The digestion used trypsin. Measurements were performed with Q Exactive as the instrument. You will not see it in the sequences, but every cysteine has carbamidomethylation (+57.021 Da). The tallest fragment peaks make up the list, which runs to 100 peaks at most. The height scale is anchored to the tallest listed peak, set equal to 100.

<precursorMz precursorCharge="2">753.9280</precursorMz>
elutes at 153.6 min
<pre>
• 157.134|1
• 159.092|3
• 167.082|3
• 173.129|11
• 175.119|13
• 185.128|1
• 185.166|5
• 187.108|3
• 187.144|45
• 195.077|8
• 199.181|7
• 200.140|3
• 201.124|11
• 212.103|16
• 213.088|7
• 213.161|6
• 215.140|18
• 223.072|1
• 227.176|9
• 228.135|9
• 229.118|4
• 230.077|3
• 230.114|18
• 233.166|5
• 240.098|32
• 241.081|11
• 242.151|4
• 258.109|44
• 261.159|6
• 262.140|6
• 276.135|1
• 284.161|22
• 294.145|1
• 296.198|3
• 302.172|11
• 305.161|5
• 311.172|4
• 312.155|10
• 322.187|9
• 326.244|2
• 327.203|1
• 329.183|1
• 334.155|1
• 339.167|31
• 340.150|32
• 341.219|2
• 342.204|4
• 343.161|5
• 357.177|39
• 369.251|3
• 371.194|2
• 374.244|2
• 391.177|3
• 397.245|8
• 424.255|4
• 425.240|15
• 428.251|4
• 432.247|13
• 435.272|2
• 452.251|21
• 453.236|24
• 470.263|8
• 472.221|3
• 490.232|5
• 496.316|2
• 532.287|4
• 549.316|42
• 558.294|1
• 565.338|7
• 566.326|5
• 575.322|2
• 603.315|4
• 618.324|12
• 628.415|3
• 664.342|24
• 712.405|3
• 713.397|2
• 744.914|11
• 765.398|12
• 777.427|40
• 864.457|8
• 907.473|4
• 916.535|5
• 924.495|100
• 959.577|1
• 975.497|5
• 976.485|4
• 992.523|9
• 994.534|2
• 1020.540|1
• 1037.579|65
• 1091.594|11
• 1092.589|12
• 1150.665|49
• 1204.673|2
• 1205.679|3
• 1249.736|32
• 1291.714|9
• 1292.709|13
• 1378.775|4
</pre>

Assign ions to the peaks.
175.119: y1 +R
322.187: y2 +F
435.272: y3 +I
549.316: y4 +N
664.342: y5 +D
777.427: y6 +I
924.495: y7 +F
1037.579: y8 +L
1150.665: y9 +L
1249.736: y10 +V
1378.775: y11 +E
258.109: b2 +QE
357.177: b3 +V
470.263: b4 +L
305.161: y2-NH3
532.287: y4-NH3
907.473: y7-NH3
240.098: b2-H2O
241.081: b2-NH3
339.167: b3-H2O
340.150: b3-NH3
452.251: b4-H2O
453.236: b4-NH3
565.338: b5-H2O
712.405: b6-H2O
230.114: a2
329.183: a3
744.914: parent-H2O++
185.166: VL-CO internal
199.181: LL-CO internal
200.140: NI-CO internal
201.124: EV-CO internal
213.161: VL internal
227.176: LL internal
228.135: NI internal
229.118: EV internal
230.077: DN internal
233.166: LF-CO internal
261.159: LF internal
326.244: VLL internal
342.204: EVL internal
343.161: IDN internal
374.244: LLF internal
490.232: FIDN internal

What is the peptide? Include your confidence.
QEVLLFIDNIFR
Confidence: confident
Next best: none